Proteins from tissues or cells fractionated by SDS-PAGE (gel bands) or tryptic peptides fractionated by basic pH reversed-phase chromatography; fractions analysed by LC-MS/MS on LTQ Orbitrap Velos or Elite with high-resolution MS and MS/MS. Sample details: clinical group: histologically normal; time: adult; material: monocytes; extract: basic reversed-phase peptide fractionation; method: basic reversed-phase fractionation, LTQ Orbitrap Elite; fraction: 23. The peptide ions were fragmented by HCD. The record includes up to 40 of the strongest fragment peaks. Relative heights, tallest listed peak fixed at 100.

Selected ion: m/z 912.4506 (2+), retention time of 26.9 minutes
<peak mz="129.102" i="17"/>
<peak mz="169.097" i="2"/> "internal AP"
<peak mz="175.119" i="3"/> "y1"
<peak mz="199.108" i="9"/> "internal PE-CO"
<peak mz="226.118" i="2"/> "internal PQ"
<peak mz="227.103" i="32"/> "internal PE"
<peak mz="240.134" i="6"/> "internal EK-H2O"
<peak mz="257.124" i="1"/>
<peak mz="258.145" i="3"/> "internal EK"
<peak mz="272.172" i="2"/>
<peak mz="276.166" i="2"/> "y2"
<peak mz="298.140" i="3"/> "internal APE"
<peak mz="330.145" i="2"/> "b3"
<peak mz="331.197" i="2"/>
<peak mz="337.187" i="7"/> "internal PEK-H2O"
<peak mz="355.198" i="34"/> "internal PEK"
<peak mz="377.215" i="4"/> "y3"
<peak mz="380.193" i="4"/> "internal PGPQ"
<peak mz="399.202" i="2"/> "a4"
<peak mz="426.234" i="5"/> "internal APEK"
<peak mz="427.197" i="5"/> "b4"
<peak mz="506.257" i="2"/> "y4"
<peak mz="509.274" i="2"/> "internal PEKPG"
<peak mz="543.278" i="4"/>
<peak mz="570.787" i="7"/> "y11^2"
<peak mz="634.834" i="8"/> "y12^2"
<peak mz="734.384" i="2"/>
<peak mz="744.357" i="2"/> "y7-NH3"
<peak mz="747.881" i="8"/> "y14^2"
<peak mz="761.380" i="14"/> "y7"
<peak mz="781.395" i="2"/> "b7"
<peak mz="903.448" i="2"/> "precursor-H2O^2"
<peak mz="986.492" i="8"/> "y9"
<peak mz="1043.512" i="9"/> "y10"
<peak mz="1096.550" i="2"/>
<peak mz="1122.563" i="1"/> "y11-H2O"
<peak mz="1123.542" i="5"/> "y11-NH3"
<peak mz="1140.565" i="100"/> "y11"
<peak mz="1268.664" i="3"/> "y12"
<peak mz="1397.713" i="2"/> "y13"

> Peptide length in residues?
Residue count: 17.

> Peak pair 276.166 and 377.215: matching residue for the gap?
The gap equals 101.049 and corresponds to threonine (T), which has a residue mass of 101.048.

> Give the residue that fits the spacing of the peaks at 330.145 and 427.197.
Between the peaks lies a gap of 97.052, matching proline (P), for which the residue mass is 97.053.

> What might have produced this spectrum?
(pyro)-QFAPEKPGPQPSAETTR
Conf.: 99%